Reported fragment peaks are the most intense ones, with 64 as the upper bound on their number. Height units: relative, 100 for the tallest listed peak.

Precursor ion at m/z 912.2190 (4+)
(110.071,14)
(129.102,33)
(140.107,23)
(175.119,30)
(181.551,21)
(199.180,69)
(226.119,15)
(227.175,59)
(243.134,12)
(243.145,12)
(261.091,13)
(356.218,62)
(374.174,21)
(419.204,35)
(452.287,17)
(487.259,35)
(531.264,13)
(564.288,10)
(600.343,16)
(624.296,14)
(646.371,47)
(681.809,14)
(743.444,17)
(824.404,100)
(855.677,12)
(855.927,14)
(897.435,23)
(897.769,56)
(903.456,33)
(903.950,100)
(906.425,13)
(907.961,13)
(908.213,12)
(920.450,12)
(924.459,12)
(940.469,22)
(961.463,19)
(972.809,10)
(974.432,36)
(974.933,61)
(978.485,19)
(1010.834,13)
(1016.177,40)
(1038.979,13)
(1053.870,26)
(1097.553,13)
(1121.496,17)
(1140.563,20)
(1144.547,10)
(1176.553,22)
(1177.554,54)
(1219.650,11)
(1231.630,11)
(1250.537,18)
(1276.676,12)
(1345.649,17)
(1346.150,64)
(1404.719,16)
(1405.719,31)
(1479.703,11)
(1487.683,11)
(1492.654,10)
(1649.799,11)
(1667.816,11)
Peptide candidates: {"LLEMILNKPGLKYK(cam)PVC(cam)NQVEC(cam)HPYFNQR": "outside chance, 35%", "LLEMILNKPGLK(cam)YKPVC(cam)NQVEC(cam)HPYFNQR": "outside chance, 35%", "none of these": "outside chance, 30%"}
The doubt is over which residue is modified.
What each peak is (top candidate):
- 824.40: y6
- 199.18: a2
- 1346.15: y21 2+
- 356.22: b3
- 974.93: y15 2+ M+1
- 227.18: b2
- 897.77: y21 3+
- 1016.18: y24 3+
- 974.43: y15 2+
- 487.26: b4
- 175.12: y1
- 1053.87: y25 3+
- 940.47: y22 3+
- 374.17: int. LEM
- 1140.56: y27 3+
- 978.49: y23 3+
- 961.46: y7
- 1250.54: y9
- 1121.50: y8
- 600.34: b5
- 110.07: imm(H)
- 855.93: y27 4+ M+1
- 907.96: p-NH3 4+
- 261.09: int. EM
- 1097.55: y26 3+
- 908.21: p-NH3 4+ M+1
- 243.13: int. LE
- 243.15: int. NK
- 855.68: y27 4+
- 564.29: y4

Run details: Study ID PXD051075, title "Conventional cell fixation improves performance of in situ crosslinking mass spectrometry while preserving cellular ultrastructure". The study's record names Escherichia coli and Homo sapiens. Recorded for this sample: strain: A549; material: cells; treatment: 4% formaldehyde fixation; dose: 1 mM labeling reagent; time: 30 min labeling; medium: Ham's F-12K with 10% FBS. The protein sample was treated with trypsin for digestion. The fragmentation method was HCD, and the measurements were made on Orbitrap Eclipse.